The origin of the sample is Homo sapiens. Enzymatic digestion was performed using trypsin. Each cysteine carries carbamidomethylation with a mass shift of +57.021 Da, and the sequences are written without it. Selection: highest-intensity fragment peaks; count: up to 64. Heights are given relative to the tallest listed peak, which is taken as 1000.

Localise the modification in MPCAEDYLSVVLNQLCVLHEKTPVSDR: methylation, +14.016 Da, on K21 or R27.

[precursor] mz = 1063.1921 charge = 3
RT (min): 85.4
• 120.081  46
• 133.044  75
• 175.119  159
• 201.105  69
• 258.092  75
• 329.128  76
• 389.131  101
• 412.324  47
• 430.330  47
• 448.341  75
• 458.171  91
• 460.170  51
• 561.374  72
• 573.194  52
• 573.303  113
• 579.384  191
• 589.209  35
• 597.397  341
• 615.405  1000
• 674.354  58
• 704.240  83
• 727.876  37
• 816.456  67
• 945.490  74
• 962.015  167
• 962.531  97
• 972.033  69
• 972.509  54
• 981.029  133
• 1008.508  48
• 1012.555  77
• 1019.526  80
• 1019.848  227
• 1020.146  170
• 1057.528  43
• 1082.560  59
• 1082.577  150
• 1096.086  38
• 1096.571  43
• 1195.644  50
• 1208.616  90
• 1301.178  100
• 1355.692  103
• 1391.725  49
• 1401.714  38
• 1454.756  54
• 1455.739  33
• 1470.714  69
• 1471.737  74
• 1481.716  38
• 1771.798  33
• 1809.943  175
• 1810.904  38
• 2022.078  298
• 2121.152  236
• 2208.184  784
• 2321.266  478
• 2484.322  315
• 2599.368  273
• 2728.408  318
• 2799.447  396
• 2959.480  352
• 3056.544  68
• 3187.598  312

A fit to y1 at 175.119, y5 at 573.303 and y6 at 674.354 is obtained with K21 and not with R27. Site assignment: K21 (MPCAEDYLSVVLNQLCVLHEK[Methyl]TPVSDR).

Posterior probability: 90%
Matched peaks:
* 133.044 = immonium C(cam)
* 175.119 = y1
* 201.105 = a2
* 258.092 = internal-PC
* 329.128 = internal-PCA
* 389.131 = b3
* 458.171 = internal-PCAE
* 460.170 = b4
* 573.303 = y5
* 589.209 = b5
* 674.354 = y6
* 704.240 = b6
* 727.876 = y12^2+
* 816.456 = y7
* 945.490 = y8
* 962.015 = y16^2+
* 1057.528 = parent-NH3^3+
* 1082.560 = y9
* 1096.086 = y19-NH3^2+
* 1195.644 = y10
* 1355.692 = y23-H2O^2+
* 1391.725 = y24-NH3^2+
* 1454.756 = y12
* 1471.737 = y25-NH3^2+
* 1809.943 = y15
* 2022.078 = y17
* 2121.152 = y18
* 2208.184 = y19
* 2321.266 = y20
* 2484.322 = y21
* 2599.368 = y22
* 2728.408 = y23
* 2799.447 = y24
* 2959.480 = y25
* 3056.544 = y26